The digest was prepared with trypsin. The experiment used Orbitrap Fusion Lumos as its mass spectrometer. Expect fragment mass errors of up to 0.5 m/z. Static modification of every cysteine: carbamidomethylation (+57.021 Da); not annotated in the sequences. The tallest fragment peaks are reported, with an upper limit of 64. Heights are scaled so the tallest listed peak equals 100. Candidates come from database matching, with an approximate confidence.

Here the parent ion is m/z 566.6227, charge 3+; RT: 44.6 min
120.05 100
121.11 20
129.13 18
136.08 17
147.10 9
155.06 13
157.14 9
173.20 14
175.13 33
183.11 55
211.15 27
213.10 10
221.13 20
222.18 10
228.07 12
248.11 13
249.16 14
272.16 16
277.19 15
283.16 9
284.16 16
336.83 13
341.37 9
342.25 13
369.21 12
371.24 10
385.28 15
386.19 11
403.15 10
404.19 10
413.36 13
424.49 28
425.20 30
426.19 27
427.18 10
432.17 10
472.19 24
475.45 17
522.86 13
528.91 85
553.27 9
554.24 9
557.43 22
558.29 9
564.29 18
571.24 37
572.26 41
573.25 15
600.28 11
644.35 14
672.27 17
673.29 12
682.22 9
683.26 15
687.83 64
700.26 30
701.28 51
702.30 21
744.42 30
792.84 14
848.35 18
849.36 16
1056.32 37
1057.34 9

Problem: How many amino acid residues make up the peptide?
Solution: 15 amino acid residues.

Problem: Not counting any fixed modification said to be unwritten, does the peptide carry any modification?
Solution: No modification to report.

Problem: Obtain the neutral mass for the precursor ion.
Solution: 1696.846 Da, calculated as (m/z − 1.00728) × 3.

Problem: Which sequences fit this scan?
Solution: IPLSCAPDEDKTVPR (confidence 99%)

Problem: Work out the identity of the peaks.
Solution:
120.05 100 unknown
121.11 20 unknown
129.13 18 unknown
136.08 17 unknown
147.10 9 unknown
155.06 13 unknown
157.14 9 y1-H2O
173.20 14 unknown
175.13 33 y1
183.11 55 a2
211.15 27 b2
213.10 10 unknown
221.13 20 unknown
222.18 10 unknown
228.07 12 unknown
248.11 13 unknown
249.16 14 unknown
272.16 16 y2
277.19 15 unknown
283.16 9 unknown
284.16 16 unknown
336.83 13 unknown
341.37 9 unknown
342.25 13 unknown
369.21 12 unknown
371.24 10 y3
385.28 15 unknown
386.19 11 unknown
403.15 10 unknown
404.19 10 unknown
413.36 13 unknown
424.49 28 unknown
425.20 30 unknown
426.19 27 unknown
427.18 10 unknown
432.17 10 unknown
472.19 24 y4
475.45 17 unknown
522.86 13 unknown
528.91 85 y9^2
553.27 9 b5-H2O
554.24 9 unknown
557.43 22 unknown
558.29 9 unknown
564.29 18 y10^2
571.24 37 b5
572.26 41 unknown
573.25 15 unknown
600.28 11 y5
644.35 14 y11^2
672.27 17 unknown
673.29 12 unknown
682.22 9 unknown
683.26 15 unknown
687.83 64 y12^2
700.26 30 unknown
701.28 51 unknown
702.30 21 unknown
744.42 30 y13^2
792.84 14 y14^2
848.35 18 unknown
849.36 16 unknown
1056.32 37 y9
1057.34 9 y9 isotope

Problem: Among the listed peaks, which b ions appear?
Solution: b2 and b5.

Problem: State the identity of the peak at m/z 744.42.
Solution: The signal at m/z 744.42 is annotated y13^2: the last 13 residues (LSCAPDEDKTVPR), charge 2+.

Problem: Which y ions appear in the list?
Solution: y1, y2, y3, y4, y5, y9, y10, y11, y12, y13 and y14.

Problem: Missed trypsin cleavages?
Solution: Yes, 1; the enzyme did not cut after K11.